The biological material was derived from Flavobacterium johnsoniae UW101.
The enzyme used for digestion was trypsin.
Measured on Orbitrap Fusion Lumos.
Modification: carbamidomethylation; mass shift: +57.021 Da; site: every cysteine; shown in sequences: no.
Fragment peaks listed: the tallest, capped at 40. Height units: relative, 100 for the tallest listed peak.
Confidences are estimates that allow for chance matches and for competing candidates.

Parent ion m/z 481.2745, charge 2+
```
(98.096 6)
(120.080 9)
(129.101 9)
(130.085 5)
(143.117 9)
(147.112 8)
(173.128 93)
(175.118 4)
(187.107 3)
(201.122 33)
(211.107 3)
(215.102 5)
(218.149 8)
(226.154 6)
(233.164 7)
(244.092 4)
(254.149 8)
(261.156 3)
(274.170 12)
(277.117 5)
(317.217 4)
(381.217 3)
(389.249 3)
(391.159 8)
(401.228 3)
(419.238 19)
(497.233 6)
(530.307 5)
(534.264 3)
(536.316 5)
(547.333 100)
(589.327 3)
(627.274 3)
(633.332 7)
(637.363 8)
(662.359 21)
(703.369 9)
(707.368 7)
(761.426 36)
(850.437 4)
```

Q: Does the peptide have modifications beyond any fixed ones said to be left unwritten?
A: The answer is no.

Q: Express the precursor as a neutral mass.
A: 960.534 Da, from (m/z − 1.00728) × 2.

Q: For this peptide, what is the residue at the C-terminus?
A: Lysine (K).

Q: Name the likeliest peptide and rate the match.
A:
1. SIVDPFRK: almost certain, 98%

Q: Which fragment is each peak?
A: immonium F 120.080, y(1)-H2O 129.101, y(1)-NH3 130.085, y(1) 147.112, a(2) 173.128, internal-VD-CO 187.107, b(2) 201.122, internal-VD 215.102, y(4)++ 274.170, y(6)++ 381.217, internal-PFR 401.228, y(4)-NH3 530.307, y(4) 547.333, y(5) 662.359, y(6) 761.426

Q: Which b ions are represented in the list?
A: b2.

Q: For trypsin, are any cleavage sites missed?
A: missed=1; after R7.

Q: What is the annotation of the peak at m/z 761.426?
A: m/z 761.426 is labelled y(6), which refers to the last 6 residues (VDPFRK), charge 1+.